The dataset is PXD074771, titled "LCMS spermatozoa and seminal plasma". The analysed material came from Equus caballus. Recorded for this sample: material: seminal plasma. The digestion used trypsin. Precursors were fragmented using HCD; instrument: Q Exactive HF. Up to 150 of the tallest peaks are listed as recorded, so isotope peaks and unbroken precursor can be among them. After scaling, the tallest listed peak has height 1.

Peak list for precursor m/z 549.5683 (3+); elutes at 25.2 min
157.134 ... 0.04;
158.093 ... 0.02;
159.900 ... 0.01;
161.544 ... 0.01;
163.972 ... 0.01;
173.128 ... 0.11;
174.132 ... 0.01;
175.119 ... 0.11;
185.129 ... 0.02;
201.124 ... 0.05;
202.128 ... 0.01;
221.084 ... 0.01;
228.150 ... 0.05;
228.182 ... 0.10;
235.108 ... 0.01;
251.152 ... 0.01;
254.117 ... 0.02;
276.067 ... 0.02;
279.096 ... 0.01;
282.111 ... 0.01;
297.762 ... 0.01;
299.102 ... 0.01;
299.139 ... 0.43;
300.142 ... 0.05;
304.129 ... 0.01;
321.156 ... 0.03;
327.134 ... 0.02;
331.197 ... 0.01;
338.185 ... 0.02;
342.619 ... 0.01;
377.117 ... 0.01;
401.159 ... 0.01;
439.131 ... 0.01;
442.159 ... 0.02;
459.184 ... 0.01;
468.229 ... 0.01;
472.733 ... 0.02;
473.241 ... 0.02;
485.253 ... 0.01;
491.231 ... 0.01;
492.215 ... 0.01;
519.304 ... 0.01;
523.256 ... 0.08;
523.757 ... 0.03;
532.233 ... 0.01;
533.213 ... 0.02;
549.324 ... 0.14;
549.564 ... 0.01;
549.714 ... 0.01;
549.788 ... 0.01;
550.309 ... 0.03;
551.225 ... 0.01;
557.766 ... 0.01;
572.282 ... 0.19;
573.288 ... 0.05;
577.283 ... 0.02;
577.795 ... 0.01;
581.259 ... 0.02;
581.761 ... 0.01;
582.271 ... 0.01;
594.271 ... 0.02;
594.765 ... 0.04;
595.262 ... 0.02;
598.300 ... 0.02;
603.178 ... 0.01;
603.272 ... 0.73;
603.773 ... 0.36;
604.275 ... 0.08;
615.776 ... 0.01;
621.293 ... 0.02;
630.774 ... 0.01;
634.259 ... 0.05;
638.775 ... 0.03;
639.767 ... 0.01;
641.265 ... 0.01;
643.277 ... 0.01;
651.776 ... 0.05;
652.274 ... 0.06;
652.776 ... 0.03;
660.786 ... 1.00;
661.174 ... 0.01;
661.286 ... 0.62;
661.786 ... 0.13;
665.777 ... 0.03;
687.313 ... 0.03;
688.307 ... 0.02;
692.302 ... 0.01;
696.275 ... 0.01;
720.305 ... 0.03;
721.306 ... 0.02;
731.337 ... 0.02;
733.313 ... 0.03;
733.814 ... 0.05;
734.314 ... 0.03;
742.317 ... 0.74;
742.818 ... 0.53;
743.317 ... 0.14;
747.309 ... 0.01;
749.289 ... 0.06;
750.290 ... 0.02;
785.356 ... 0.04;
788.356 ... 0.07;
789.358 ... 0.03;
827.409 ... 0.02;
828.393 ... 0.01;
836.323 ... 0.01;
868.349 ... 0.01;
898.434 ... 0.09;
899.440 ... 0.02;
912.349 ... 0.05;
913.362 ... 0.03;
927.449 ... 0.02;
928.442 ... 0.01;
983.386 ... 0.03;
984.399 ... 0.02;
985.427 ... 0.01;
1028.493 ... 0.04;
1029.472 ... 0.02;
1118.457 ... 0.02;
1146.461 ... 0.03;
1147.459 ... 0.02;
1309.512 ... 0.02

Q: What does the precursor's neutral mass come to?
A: (m/z − 1.00728) × 3 = 1645.683 Da.

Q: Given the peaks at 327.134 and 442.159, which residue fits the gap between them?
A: The gap comes to 115.025. The residue that fits is aspartate (D), residue mass 115.027.

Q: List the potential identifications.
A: {"YYDC[+57.0215]TRTDSFYR": "confident, 99%"}

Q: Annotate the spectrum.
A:
| m/z | ion |
|---|---|
| 175.119 | y1 |
| 338.185 | y2 |
| 485.253 | y3 |
| 572.282 | y4 |
| 687.313 | y5 |
| 788.356 | y6 |
| 472.733 | y7++ |
| 523.256 | y8++ |
| 603.272 | y9++ |
| 660.786 | y10++ |
| 742.317 | y11++ |
| 327.134 | b2 |
| 442.159 | b3 |
| 1309.512 | b10 |
| 158.093 | y1-NH3 |
| 321.156 | y2-NH3 |
| 468.229 | y3-NH3 |
| 594.271 | y9-H2O++ |
| 594.765 | y9-NH3++ |
| 651.776 | y10-H2O++ |
| 652.274 | y10-NH3++ |
| 733.313 | y11-H2O++ |
| 299.139 | a2 |
| 235.108 | SF internal |
| 276.067 | DC[+57.0215] internal |
| 279.096 | YD internal |
| 439.131 | YDC[+57.0215] internal |
| 533.213 | DC[+57.0215]TR internal |
| 300.142 | a2 isotope |
| 523.757 | y8++ isotope |
| 573.288 | y4 isotope |
| 595.262 | y9-NH3++ isotope |
| 603.773 | y9++ isotope |
| 604.275 | y9++ 2nd isotope |
| 652.776 | y10-NH3++ isotope |
| 661.286 | y10++ isotope |
| 661.786 | y10++ 2nd isotope |
| 733.814 | y11-H2O++ isotope |
| 734.314 | y11-H2O++ 2nd isotope |
| 742.818 | y11++ isotope |
| 743.317 | y11++ 2nd isotope |
| 789.358 | y6 isotope |